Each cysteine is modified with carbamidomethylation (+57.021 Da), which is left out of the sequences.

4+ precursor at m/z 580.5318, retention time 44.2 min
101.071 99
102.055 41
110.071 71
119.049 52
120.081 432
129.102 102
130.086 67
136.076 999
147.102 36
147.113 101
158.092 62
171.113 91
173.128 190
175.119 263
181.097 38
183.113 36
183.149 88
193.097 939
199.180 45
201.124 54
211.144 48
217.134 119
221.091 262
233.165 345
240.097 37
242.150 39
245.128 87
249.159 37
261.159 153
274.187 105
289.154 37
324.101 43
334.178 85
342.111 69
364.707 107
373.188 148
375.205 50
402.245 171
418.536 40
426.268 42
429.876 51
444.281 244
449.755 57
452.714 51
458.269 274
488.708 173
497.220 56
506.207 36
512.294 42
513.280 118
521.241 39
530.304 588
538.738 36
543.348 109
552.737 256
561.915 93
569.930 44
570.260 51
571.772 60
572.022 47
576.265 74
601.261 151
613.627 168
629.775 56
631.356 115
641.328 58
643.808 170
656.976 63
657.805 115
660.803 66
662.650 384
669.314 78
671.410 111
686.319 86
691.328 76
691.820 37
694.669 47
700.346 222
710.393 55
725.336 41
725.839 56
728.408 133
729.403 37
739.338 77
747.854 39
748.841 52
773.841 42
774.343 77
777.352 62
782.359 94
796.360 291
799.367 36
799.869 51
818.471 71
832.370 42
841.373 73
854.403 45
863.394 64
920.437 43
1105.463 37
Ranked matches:
- GYIFIQTDQPIYNPTQQVR plus a calcium ion in place of two protons (+37.947 Da), site not determined [90%]
Organism: Salmo salar
Assigned peaks: imm. Q (101.071), imm. F (120.081), imm. Y (136.076), y(1)-NH3 (158.092), y(1) (175.119), a(2) (193.097), b(2) (221.091), y(2) (274.187), b(3) (334.178), y(6)^2+ (364.707), y(3) (402.245), y(4)-H2O (512.294), y(4)-NH3 (513.280), y(4) (530.304), y(5) (631.356), y(6)-H2O (710.393), y(6) (728.408), y(12)^2+ (748.841), y(13)^2+ (799.367), y(13)^2+ M+1 (799.869), y(14)^2+ (863.394)

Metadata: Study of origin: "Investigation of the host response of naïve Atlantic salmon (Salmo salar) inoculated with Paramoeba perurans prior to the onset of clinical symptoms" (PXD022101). Species sampled: Salmo salar. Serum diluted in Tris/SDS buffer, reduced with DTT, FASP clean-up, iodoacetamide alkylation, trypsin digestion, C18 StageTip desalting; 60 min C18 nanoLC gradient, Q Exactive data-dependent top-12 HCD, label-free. Conditions of this sample: material: blood serum. Protein cleavage by trypsin. For these measurements the instrument was Q Exactive and fragmentation was done by HCD.